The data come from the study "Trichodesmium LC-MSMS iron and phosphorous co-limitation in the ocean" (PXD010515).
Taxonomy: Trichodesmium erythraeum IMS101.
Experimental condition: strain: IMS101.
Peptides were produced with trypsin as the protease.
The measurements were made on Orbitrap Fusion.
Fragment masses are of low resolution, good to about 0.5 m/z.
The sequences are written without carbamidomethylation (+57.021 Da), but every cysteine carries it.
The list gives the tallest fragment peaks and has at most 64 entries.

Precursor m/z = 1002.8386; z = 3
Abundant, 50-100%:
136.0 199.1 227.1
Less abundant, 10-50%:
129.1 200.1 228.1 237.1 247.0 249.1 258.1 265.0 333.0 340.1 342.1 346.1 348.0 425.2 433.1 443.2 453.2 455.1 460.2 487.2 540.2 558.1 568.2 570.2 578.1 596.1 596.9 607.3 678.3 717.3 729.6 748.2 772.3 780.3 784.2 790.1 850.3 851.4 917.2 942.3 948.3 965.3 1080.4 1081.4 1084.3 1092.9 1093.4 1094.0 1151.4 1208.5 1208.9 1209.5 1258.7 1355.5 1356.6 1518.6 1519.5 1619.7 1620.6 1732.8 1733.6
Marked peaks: 346.1 y3, 460.2 y4, 607.3 y5, 340.1 y6++, 850.3 y8, 965.3 y9, 1080.4 y10, 1208.5 y11, 1355.5 y12, 1518.6 y13, 1619.7 y14, 1732.8 y15, 1093.4 y19++, 1258.7 y22++, 227.1 b2, 258.1 y2-NH3, 443.2 y4-NH3, 199.1 a2, 129.1 y1-H2O or y2-H2O++, 678.3 y6 or y12++, 136.0 imm. Y, 851.4 y8 13C, 1356.6 y12 13C, 1733.6 y15 13C
Leading candidate: ILYTTDDPEILLTYFKDDATAFNAQK
Assignment confidence: secure
Other candidates: nothing close
Mods: none
Formula: C138H208N30O45
Theoretical neutral mass: 3005.4910 Da
Intensity explained: 51%
Cleavages seen: 15 of 25
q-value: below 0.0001
Protein: Phosphoribosylaminoimidazole-succinocarboxamide synthase (purC, Q10VV0)
Location: 14-39
Species: Trichodesmium erythraeum
Neutral mass: 3005.494 Da